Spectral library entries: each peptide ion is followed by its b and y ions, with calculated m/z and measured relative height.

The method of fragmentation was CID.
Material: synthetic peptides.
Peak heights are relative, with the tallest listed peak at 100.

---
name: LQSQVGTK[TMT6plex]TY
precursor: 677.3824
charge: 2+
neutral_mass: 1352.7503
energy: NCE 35
x: [242.150,283.129,329.182,399.732,449.266,457.241,513.295,536.322,556.309,586.845,613.330,620.840,640.387,714.378,741.434,798.456,897.524,1025.583,1071.636,1112.615]
relInt: [12,6,6,2,4,9,3,37,46,56,10,6,21,5,14,100,31,9,6,41]
assignment: ["b(2)+","y(2)+","b(3)+","y(5)++","y(6)++","b(4)+","y(7)++","b(8)++","b(5)+","b(9)++","b(6)+","y(9)++","y(3)+","b(7)+","y(4)+","y(5)+","y(6)+","y(7)+","b(8)+","y(8)+"]

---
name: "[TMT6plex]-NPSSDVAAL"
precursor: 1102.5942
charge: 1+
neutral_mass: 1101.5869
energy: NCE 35
x: [344.213,441.266,528.298,615.330,730.357,759.388,829.425,900.462,971.500]
relInt: [9,2,5,7,100,14,62,96,98]
assignment: ["b(1)+","b(2)+","b(3)+","b(4)+","b(5)+","y(8)+","b(6)+","b(7)+","b(8)+"]

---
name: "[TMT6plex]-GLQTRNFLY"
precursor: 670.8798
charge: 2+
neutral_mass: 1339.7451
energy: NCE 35
x: [287.192,295.165,393.245,400.276,442.234,450.267,523.801,528.334,580.343,629.382,712.378,785.483,813.425,941.484,1046.594,1054.568,1159.678]
relInt: [2,2,7,3,5,8,27,7,100,2,2,2,3,3,2,2,1]
assignment: ["b(1)+","y(2)+","b(5)++","b(2)+","y(3)+","b(6)++","b(7)++","b(3)+","b(8)++","b(4)+","y(5)+","b(5)+","y(6)+","y(7)+","b(7)+","y(8)+","b(8)+"]

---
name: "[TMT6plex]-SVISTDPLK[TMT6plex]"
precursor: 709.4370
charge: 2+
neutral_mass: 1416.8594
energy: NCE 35
x: [317.202,376.276,416.271,489.360,501.805,529.355,586.413,616.387,701.440,717.434,802.487,832.461,889.519,1002.603,1042.598,1101.672]
relInt: [4,10,8,1,2,10,100,5,3,2,3,96,9,6,3,2]
assignment: ["b(1)+","y(1)+","b(2)+","y(2)+","y(7)++","b(3)+","y(3)+","b(4)+","y(4)+","b(5)+","y(5)+","b(6)+","y(6)+","y(7)+","b(8)+","y(8)+"]

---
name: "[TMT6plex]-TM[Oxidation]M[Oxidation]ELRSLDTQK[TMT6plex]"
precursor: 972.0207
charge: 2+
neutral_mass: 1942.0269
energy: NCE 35
x: [376.276,504.334,605.382,669.833,720.409,754.331,784.387,806.915,833.493,867.415,920.525,1023.516,1076.626,1189.710,1223.633,1318.753,1338.660,1439.707,1567.766]
relInt: [6,2,100,3,5,2,1,1,2,1,3,2,1,10,2,1,57,1,2]
assignment: ["y(1)+","y(2)+","y(3)+","b(9)++","y(4)+","b(4)+","b(11)++","y(11)++","y(5)+","b(5)+","y(6)+","b(6)+","y(7)+","y(8)+","b(8)+","y(9)+","b(9)+","b(10)+","b(11)+"]